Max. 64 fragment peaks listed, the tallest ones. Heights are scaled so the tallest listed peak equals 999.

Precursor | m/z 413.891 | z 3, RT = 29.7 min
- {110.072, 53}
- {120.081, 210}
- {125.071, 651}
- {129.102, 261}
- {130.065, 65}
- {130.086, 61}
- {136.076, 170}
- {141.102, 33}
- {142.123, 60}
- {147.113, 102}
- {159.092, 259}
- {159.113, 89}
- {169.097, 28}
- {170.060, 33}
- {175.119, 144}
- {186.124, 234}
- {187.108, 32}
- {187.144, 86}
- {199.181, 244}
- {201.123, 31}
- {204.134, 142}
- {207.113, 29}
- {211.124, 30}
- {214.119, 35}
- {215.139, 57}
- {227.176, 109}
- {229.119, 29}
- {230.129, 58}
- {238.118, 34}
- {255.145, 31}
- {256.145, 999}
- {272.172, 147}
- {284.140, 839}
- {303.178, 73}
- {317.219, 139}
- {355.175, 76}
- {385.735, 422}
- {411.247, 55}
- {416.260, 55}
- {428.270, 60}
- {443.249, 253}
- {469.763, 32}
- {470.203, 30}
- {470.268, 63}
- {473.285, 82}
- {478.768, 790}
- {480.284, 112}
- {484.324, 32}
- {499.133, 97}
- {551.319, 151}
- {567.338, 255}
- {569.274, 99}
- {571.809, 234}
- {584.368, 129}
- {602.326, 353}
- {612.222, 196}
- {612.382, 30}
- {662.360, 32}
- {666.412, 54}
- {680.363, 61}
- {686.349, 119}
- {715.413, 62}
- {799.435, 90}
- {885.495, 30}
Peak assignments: imm. W 159.092, internal SV-CO 159.113, internal SV-H2O 169.097, y1 175.119, internal SV 187.108, y2-NH3 255.145, a2 256.145, y2 272.172, b2 284.140, b3 355.175, y7^2 385.735, y3-NH3 411.247, y3 428.270, y8^2 443.249, y9-H2O^2 469.763, b4 470.203, y9^2 478.768, y5-NH3 567.338, y10^2 571.809, y5 584.368, y6-NH3 666.412, y8 885.495
Peptide candidates:
1. PWADSVGVRPR, 0.99
Elemental formula: C55H86N18O15
Share of listed intensity explained: 52%
Protein match: Thyrotropin-releasing hormone-degrading ectoenzyme (TRHDE, Q9UKU6)
Residues: 63-73
Order not shown by the fragments: S5-V6, G7-V8

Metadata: The biological material was derived from Homo sapiens. Fragmentation used: HCD.